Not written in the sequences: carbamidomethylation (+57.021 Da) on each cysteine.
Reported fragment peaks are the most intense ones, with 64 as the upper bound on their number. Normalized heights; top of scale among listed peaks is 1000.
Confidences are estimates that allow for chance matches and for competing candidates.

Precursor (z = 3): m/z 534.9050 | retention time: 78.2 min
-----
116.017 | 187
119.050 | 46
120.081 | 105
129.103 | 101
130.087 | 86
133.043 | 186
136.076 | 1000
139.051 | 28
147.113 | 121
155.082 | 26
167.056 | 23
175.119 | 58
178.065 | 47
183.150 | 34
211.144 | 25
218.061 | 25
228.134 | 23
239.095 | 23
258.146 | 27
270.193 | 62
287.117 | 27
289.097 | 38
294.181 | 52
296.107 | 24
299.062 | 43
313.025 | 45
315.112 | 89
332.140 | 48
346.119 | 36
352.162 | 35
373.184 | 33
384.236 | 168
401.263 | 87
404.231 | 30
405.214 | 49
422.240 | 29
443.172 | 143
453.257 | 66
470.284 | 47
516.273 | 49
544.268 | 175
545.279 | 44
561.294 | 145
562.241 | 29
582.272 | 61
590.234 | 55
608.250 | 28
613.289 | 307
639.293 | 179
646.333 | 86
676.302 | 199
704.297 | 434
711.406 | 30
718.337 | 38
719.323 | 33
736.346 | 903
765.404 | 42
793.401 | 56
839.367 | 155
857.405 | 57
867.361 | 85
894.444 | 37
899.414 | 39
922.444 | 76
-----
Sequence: RLNCCYPGCQFK
Confidence: firm
Close rivals: n/a
Chemical formula: C67H103N21O19S3 | Calculated mass: 1601.6901 Da | Error: +1.9 ppm | Matched intensity: 70% | Cleavages seen: 10 of 11 | Observed mass: 1601.693 Da | Stretches of unproven order: R1-L2
Interpreted peaks:
147.11  y1
294.18  y2
422.24  y3
582.27  y4
639.29  y5
736.35  y6
899.41  y7
270.19  b2
384.24  b3
544.27  b4
704.30  b5
867.36  b6
129.10  y1-H2O
130.09  y1-NH3
404.23  y3-H2O
405.21  y3-NH3
719.32  y6-NH3
516.27  a4
676.30  a5
839.37  a6
155.08  PG internal
218.06  GC internal
228.13  LN internal
289.10  CQ internal
315.11  PGC internal
346.12  GCQ internal
443.17  PGCQ internal
120.08  imm(F)
133.04  imm(C(cam))
136.08  imm(Y)

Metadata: The sample was sourced from Homo sapiens. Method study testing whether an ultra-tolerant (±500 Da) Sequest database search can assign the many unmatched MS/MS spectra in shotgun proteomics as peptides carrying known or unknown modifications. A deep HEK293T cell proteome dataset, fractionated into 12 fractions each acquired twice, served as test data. Experimental condition: strain: HEK293T; material: cells; method: Q Exactive, data-dependent MS/MS. Proteolytic enzyme: trypsin. Ion dissociation was performed by HCD.